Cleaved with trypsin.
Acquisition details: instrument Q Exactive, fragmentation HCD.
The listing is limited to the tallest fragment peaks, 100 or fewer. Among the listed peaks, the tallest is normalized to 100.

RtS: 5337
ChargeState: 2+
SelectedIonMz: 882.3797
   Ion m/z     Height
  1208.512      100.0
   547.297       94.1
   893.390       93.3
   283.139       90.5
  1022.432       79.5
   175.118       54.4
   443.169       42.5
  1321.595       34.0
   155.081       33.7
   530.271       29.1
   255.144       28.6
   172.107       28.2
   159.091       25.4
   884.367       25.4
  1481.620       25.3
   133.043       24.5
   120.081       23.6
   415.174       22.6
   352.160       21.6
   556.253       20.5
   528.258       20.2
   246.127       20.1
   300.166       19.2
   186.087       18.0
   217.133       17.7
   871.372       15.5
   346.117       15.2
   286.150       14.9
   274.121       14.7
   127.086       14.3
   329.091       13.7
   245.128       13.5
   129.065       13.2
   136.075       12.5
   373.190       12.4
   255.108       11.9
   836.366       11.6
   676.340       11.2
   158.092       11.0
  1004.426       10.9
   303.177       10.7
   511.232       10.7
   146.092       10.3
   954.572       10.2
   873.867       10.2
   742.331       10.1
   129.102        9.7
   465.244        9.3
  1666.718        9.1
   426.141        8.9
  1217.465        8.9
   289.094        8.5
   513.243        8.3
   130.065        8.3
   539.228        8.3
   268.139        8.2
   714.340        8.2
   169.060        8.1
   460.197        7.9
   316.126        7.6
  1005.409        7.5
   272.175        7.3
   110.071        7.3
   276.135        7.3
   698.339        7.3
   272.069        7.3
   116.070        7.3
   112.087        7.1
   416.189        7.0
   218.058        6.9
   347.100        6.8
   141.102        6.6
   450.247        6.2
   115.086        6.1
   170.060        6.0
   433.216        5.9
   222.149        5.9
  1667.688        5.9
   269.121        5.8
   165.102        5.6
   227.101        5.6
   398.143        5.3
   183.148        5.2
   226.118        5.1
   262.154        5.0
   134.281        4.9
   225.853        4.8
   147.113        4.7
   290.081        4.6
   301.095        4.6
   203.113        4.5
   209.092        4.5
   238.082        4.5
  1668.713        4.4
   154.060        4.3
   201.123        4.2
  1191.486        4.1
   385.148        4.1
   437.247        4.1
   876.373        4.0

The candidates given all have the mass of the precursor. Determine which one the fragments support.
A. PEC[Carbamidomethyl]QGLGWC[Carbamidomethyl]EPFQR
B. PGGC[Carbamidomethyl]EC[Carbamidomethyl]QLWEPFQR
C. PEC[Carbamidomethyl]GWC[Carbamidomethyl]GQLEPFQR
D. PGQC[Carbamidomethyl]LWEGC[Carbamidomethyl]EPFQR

It is D, PGQC[Carbamidomethyl]LWEGC[Carbamidomethyl]EPFQR. Matched b and y ions: 11 for A, 8 for B, 8 for C and 19 for D.

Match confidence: confident
Peak annotations:
m/z 112.087: Imm-R-NH3
m/z 120.081: Imm-F
m/z 127.086: a2+
m/z 133.043: Imm-C(cam)
m/z 155.081: b2+
m/z 158.092: y1-NH3+
m/z 159.091: Imm-W
m/z 175.118: y1+
m/z 186.087: int. GQ
m/z 209.092: int. EP-H2O
m/z 217.133: int. PF-CO
m/z 218.058: int. GC[Carbamidomethyl]
m/z 227.101: int. EP
m/z 245.128: int. PF
m/z 246.127: int. C[Carbamidomethyl]L-CO
m/z 255.144: a3+
m/z 272.069: int. C[Carbamidomethyl]E-H2O
m/z 274.121: int. C[Carbamidomethyl]L
m/z 276.135: int. FQ
m/z 283.139: b3+
m/z 286.150: y2-NH3+
m/z 289.094: int. QC[Carbamidomethyl]
m/z 290.081: int. C[Carbamidomethyl]E
m/z 303.177: y2+
m/z 316.126: int. WE
m/z 329.091: int. EGC[Carbamidomethyl]-H2O
m/z 346.117: int. GQC[Carbamidomethyl]
m/z 347.100: int. EGC[Carbamidomethyl]
m/z 415.174: a4+
m/z 426.141: b4-NH3+
m/z 433.216: y3-NH3+
m/z 443.169: b4+
m/z 450.247: y3+
m/z 460.197: int. C[Carbamidomethyl]LW
m/z 528.258: a5+
m/z 530.271: y4-NH3+
m/z 539.228: b5-NH3+
m/z 547.297: y4+
m/z 556.253: b5+
m/z 676.340: y5+
m/z 714.340: a6+
m/z 742.331: b6+
m/z 836.366: y6+
m/z 871.372: b7+
m/z 873.867: parent-NH3++
m/z 893.390: y7+
m/z 1004.426: y8-H2O+
m/z 1005.409: y8-NH3+
m/z 1022.432: y8+
m/z 1191.486: y9-NH3+
m/z 1208.512: y9+
m/z 1217.465: b10+
m/z 1321.595: y10+
m/z 1481.620: y11+
m/z 1666.718: y13+